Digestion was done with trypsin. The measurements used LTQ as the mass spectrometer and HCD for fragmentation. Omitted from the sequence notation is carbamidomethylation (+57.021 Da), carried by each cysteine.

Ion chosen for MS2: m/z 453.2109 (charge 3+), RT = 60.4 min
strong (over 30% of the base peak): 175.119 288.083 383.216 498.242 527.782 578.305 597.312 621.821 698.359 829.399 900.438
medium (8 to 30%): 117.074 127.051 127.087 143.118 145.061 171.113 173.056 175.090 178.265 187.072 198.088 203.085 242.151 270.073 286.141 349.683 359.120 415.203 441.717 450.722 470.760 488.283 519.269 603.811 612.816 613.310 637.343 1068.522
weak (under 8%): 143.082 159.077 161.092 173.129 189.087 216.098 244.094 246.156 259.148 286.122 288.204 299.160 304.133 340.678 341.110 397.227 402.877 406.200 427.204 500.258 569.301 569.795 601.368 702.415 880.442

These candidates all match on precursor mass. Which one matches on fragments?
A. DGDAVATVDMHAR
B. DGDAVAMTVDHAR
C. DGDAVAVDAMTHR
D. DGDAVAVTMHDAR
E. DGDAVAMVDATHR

B, i.e. DGDAVAMTVDHAR. Matches among the b and y ions: 11 for A, 16 for B, 9 for C, 11 for D and 11 for E.

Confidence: secure, 99%
Ions assigned:
143.118 internal AV-CO
145.061 a2
159.077 internal DA-CO
171.113 internal AV
173.056 b2
175.090 internal AM-CO
175.119 y1
187.072 internal DA
203.085 internal AM
242.151 internal AVA
244.094 internal GDA
246.156 y2
270.073 b3-H2O
286.122 internal AMT-H2O
286.141 internal DAV
288.083 b3
299.160 y5²⁺
304.133 internal AMT
340.678 y6-H2O²⁺
341.110 b4-H2O
349.683 y6²⁺
359.120 b4
383.216 y3
406.200 y7-H2O²⁺
415.203 y7²⁺
441.717 y8-H2O²⁺
450.722 y8²⁺
498.242 y4
500.258 y9²⁺
597.312 y5
698.359 y6
829.399 y7
900.438 y8